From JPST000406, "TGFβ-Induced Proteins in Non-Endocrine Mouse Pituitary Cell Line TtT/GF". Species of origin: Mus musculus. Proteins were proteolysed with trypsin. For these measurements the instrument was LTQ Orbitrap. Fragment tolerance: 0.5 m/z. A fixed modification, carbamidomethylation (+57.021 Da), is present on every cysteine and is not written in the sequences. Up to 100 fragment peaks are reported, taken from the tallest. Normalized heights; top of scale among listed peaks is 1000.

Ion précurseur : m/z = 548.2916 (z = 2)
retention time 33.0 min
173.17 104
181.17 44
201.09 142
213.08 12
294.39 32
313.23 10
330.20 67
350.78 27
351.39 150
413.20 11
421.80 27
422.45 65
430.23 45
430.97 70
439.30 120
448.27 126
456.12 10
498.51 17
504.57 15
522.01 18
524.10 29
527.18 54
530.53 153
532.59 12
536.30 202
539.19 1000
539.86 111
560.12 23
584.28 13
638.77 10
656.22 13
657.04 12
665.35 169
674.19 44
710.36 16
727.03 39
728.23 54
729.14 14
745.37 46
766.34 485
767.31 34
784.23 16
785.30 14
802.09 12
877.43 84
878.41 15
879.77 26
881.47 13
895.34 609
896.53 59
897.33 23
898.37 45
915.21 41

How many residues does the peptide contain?
Peptide length = 10 residues.

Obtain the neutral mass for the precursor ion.
In daltons, 1094.569, from (m/z − 1.00728) × 2.

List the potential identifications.
SLETENAGLR[Label:13C(6)], 99%

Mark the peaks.
a2 (173.17) | y1 (181.17) | b2 (201.09) | y2 (294.39) | b3 (330.20) | y3 (351.39) | y4 (422.45) | y8-18^2+ (439.30) | y8^2+ (448.27) | y5 (536.30) | precursor-18^2+ (539.19) | b5 (560.12) | y6 (665.35) | b6 (674.19) | b7-17 (728.23) | b7-17 13C (729.14) | b7 (745.37) | y7 (766.34) | y7 13C (767.31) | y8-18 (877.43) | y8 (895.34) | y8 13C (896.53) | b9-17 (898.37)

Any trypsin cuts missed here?
Zero missed sites.

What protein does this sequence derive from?
Prelamin-A/C (Lmna, P48678), residues 51 to 60.